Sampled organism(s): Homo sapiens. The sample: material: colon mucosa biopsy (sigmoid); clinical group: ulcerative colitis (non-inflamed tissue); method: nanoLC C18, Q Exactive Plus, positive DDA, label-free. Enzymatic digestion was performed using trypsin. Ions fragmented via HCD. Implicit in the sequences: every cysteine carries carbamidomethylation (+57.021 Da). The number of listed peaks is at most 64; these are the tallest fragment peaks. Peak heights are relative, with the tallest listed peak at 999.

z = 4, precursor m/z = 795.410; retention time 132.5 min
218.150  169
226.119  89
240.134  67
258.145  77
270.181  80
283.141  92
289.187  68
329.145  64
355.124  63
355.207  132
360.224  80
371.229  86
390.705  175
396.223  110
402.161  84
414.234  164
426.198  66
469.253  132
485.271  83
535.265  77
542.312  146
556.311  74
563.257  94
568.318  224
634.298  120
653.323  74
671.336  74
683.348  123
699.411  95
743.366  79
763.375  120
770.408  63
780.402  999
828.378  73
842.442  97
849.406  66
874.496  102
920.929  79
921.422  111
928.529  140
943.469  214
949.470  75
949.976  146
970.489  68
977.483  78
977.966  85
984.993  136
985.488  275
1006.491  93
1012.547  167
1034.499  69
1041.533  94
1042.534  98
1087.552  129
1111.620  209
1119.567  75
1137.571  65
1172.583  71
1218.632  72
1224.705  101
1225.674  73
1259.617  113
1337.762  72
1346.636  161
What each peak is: {"218.150": "y2", "240.134": "int(GVT-H2O)", "258.145": "int(GVT)", "270.181": "b3", "329.145": "int(NDV)", "355.207": "y3", "371.229": "b4", "390.705": "y7²⁺", "402.161": "int(TAND)", "426.198": "int(PDVN)", "469.253": "y4", "556.311": "b6", "563.257": "int(PDVNH)", "568.318": "y5", "634.298": "int(PDVNHA)", "653.323": "b7-H2O", "671.336": "b7", "683.348": "y6", "763.375": "y7-NH3", "770.408": "b8", "780.402": "y7", "828.378": "y15²⁺", "921.422": "y16²⁺", "943.469": "y8", "970.489": "y26³⁺", "977.966": "y17²⁺", "1012.547": "b10", "1034.499": "y18²⁺", "1111.620": "b11", "1172.583": "y10", "1224.705": "b12", "1259.617": "y11", "1337.762": "b13", "1346.636": "y12"}
Leading candidate: LGVTANDVKNVIIWGN[Deamidated]HSSTQYPDVNHAK
Confidence: likely
Other possibilities: LGVTANDVKNVIIWGNHSSTQYPDVNHAK picked at isotope +1, unlikely